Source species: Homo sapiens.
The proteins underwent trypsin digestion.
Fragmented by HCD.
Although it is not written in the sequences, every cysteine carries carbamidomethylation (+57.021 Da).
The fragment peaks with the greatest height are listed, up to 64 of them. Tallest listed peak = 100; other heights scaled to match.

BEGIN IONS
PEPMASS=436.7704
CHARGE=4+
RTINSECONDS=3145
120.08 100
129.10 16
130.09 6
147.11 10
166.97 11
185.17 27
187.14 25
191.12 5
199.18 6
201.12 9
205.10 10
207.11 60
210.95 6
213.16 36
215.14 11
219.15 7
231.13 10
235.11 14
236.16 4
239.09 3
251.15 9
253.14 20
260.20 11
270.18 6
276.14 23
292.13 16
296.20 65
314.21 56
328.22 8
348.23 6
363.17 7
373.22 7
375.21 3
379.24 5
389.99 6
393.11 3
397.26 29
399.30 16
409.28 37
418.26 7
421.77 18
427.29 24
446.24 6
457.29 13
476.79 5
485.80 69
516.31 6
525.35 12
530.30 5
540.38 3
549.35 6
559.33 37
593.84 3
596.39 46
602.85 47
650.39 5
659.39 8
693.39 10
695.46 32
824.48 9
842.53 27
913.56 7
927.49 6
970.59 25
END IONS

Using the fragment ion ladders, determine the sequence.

Precursor (4+) at m/z 436.7704: neutral mass 1743.052 Da.

Beginning at water plus a proton (19.018), read the y ions from the C-terminus:
y1 147.11: +128.09 = K
y2 260.20: +113.09 = L/I
y3 397.26: +137.06 = H
y4 525.35: +128.09 = K
y5 596.39: +71.04 = A
y6 695.46: +99.07 = V
y7 842.53: +147.07 = F
y8 913.56: +71.03 = A
y9 970.59: +57.03 = G
Spacing between the final y ion and MH+: 773.47 = an unresolved gap

We read the b series from the N-terminus, starting from a proton (1.007):
b2 213.16: +212.15 = tentatively L/I + V, order unknown
b3 314.21: +101.05 = T
b4 427.29: +113.08 = L/I
b5 540.38: +113.09 = L/I

From b 540.38, y 970.59 and the neutral mass: 234.10 = tentatively A + Y, or F + S, or H + P, order unknown

What the steps support is [212.15 Da]TLL[234.10 Da]GAFVAKHLK; they leave the rest open. Any L could be I.

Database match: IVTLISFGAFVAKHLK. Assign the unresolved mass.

212.15 = IV (calculated 212.152)
234.10 = SF (calculated 234.100)
The whole peptide comes to 1743.045 Da, against 1743.052 measured.

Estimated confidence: secure, 99%
Peak identities: immonium F = 120.08, y1-H2O = 129.10, y1-NH3 = 130.09, y1 = 147.11, a2 = 185.17, int(TL-CO) = 187.14, int(VT) = 201.12, int(FG) = 205.10, int(SF-CO) = 207.11, b2 = 213.16, int(TL) = 215.14, int(SF) = 235.11, int(HL) = 251.15, y2 = 260.20, int(FGA) = 276.14, int(SFG) = 292.13, b3-H2O = 296.20, b3 = 314.21, int(TLI) = 328.22, y6^2 = 348.23, int(SFGA) = 363.17, y10^3 = 373.22, int(GAFV) = 375.21, y3 = 397.26, a4 = 399.30, b4-H2O = 409.28, y7^2 = 421.77, b4 = 427.29, y8^2 = 457.29, y9^2 = 485.80, y4 = 525.35, b5 = 540.38, y10^2 = 559.33, y11-H2O^2 = 593.84, y5 = 596.39, y11^2 = 602.85, y12-H2O^2 = 650.39, y12^2 = 659.39, y6 = 695.46, y7 = 842.53, y8 = 913.56, y9 = 970.59